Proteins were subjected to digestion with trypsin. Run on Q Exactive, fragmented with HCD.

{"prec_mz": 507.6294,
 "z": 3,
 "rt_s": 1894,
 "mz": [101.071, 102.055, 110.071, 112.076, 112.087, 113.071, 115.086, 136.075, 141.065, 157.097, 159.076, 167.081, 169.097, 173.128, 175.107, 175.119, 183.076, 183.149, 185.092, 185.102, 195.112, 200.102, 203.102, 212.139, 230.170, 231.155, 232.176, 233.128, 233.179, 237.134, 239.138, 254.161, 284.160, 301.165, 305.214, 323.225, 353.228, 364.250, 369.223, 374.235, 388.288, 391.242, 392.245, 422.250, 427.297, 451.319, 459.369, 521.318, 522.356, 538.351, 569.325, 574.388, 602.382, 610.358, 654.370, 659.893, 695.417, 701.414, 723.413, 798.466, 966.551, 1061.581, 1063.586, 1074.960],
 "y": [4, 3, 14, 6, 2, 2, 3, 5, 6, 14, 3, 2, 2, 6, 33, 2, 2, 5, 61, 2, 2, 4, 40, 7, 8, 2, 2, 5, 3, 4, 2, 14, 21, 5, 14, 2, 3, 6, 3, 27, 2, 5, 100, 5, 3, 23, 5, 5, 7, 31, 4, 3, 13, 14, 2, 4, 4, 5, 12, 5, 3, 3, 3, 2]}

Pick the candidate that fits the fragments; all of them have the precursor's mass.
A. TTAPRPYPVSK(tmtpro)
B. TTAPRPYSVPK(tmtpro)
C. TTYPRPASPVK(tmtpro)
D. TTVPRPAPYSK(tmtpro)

D
The b and y ions that match come to 4 for A, 3 for B, 3 for C and 9 for D.

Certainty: 99%
Peak annotations: {"y1": 451.32, "y2": 538.35, "y3": 701.41, "y4": 798.47, "y6": 966.55, "y8(2+)": 610.36, "y9(2+)": 659.89, "b2": 203.10, "b7": 723.41, "b2-H2O": 185.09, "b3-H2O": 284.16, "a2": 175.11, "a7": 695.42, "int PA": 169.10, "int PR": 254.16, "int VPR": 353.23, "int PRPA": 422.25, "imm. R-NH3": 112.09, "imm. Y": 136.08, "tag ion": 305.21}